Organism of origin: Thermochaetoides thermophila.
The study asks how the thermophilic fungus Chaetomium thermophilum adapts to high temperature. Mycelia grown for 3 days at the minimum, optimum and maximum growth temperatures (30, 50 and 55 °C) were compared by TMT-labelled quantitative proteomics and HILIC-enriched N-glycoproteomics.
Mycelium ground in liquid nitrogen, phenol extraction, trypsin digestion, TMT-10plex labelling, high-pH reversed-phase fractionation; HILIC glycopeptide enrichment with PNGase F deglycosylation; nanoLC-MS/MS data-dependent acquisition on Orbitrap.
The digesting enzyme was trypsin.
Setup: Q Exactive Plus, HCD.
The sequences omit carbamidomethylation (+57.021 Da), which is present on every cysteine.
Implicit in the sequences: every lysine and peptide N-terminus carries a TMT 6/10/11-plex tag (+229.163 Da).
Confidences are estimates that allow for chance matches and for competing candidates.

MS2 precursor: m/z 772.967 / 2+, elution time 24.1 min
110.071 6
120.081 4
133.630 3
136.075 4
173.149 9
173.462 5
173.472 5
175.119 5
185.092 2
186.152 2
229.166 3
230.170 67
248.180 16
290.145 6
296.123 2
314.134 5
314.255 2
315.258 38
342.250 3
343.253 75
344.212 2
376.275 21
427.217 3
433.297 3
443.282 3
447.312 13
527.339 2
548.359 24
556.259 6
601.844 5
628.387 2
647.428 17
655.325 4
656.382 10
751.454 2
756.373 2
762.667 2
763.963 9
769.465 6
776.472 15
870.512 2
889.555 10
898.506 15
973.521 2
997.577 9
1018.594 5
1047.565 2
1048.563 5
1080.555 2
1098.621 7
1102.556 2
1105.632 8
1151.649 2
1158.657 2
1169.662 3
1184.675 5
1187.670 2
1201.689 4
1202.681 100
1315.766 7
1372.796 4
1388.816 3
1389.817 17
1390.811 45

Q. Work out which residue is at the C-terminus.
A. Lysine (K).

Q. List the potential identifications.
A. LPSELEVTAK, 99%

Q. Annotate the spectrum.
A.
y9 1202.681
b1 343.253
intact tag 230.170
a1 315.258
y3 548.359
y1 376.275
y4 647.428
y5 776.472
b6 898.506
y2 447.312
y6 889.555
b4 656.382
b7 997.577
prec-H2O²⁺ 763.963
y8 1105.632
b8 1098.621
b5 769.465
int(PSELE) 556.259
y9²⁺ 601.844
int(PSE) 314.134
y9-H2O 1184.675
y7 1018.594
int(PSELEV) 655.325
b9 1169.662
int(PSEL) 427.217
a4 628.387
int(PS) 185.092
b9-H2O 1151.649
b5-H2O 751.454
a6 870.512
b3 527.339
int(PSE-H2O) 296.123

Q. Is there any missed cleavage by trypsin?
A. Count: 0.

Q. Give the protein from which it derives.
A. Acid phosphatase-like protein (CTHT_0072020, G0SFT1, Chaetomium thermophilum), residues 651 to 660.

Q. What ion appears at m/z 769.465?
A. Ion b5 is the peak at m/z 769.465: the first 5 residues (LPSEL), charge 1+.